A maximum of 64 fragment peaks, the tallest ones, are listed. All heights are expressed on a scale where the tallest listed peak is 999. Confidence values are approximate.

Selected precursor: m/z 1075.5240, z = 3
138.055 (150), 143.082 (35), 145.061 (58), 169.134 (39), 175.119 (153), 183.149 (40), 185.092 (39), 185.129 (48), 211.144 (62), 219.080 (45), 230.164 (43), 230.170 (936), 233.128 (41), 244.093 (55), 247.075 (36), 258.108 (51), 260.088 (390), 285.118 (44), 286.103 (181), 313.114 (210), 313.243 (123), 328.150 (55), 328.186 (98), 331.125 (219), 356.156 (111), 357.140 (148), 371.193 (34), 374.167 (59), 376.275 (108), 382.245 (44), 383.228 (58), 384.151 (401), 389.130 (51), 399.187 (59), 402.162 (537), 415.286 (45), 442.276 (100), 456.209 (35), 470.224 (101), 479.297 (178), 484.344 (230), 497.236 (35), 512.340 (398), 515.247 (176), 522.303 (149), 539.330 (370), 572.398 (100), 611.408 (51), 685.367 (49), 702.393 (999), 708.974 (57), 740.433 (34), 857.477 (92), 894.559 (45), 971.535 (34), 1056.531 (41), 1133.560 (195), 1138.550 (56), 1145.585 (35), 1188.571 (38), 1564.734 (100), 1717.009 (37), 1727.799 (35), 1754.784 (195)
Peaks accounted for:
mz,ion
175.119,y1 +R
442.276,y4 +PLG
539.330,y5 +P
702.393,y6 +Y
1138.550,y10
1754.784,y15
1056.531,y16 2+ +K[TMT6plex]
1133.560,y18 2+ +PG
145.061,b2 +SG
260.088,b3 +D
331.125,b4 +A
402.162,b5 +A
515.247,b6 +I
522.303,y5-NH3
685.367,y6-NH3
313.114,b4-H2O
384.151,b5-H2O
497.236,b6-H2O
374.167,a5
143.082,AA internal
183.149,PL-CO internal
185.129,AI internal
211.144,PL internal
219.080,DM-CO internal
244.093,GDA internal
247.075,DM internal
258.108,DAA internal
328.186,IVD internal
371.193,DAAI internal
389.130,PMC[Carbamidomethyl] internal
415.286,GK[TMT6plex] internal
512.340,PGK[TMT6plex] internal
611.408,VPGK[TMT6plex] internal
740.433,PGK[TMT6plex]PM internal
230.170,cleaved tag
Peptide: SGDAAIVDMVPGK[TMT6plex]PMC[Carbamidomethyl]VESFSDYPPLGR
Probability: 0.90
Molecular formula: C138[13C]4H223N34[15N]O44S3; Explained intensity: 73%; Protein match: Elongation factor 1-alpha 1 (Eef1a1, P10126); Observed mass: 3223.550 Da

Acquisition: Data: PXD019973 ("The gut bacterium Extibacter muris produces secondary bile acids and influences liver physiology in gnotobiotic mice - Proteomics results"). Derived from Mus musculus. Experimental condition: material: liver. Proteolysis: trypsin. Mass spectrometer used: Q Exactive HF.